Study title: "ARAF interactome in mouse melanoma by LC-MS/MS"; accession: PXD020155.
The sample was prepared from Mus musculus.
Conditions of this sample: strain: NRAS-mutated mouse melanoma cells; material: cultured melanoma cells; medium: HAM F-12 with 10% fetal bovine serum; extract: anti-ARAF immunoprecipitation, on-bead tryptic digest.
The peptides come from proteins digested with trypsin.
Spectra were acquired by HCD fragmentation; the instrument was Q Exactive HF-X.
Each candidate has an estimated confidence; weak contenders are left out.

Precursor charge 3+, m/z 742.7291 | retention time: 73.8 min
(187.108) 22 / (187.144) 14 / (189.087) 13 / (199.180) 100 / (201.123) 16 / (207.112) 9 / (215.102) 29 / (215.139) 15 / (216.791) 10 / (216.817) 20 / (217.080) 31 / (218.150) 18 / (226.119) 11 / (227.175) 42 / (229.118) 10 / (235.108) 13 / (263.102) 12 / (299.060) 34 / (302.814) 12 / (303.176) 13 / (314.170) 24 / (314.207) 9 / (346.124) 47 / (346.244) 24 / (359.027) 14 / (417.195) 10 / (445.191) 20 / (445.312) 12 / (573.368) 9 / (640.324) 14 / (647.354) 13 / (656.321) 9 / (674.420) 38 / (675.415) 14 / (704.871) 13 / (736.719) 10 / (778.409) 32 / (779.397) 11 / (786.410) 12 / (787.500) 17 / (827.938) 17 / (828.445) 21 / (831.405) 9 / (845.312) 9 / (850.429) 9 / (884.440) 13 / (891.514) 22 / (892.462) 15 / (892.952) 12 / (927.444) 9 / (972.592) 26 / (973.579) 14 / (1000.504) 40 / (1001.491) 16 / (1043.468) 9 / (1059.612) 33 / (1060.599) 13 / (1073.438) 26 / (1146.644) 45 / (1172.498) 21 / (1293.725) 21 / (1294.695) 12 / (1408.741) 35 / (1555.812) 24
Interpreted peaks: y2+ at 218.150, y3+ at 346.244, y4+ at 445.312, y5+ at 573.368, y6+ at 674.420, y7+ at 787.500, y9+ at 972.592, y10+ at 1059.612, y11+ at 1146.644, y12+ at 1293.725, y12++ at 647.354, y13+ at 1408.741, y13++ at 704.871, y14+ at 1555.812, y14++ at 778.409, y15++ at 827.938, y16++ at 892.462, y18++ at 1000.504, b2+ at 227.175, b3+ at 314.207, y2-NH3+ at 201.123, a2+ at 199.180, precursor-H2O+++ at 736.719, internal IT-CO at 187.144, internal SE-CO at 189.087, internal FS-CO at 207.112, internal IT at 215.139, internal SE at 217.080, internal EV at 229.118, internal FS at 235.108, internal FD at 263.102, internal SEE at 346.124, internal SEEV at 445.191, y15++ 13C at 828.445
Suggested sequence: LLSEEVFDFSSGQITQVKAK
Probability correct: 99%
Modified residues: none
Precursor error: +3.4 ppm
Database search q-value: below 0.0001
Source protein: Exportin-1 (Xpo1, Q6P5F9)
Measured neutral mass: 2225.165 Da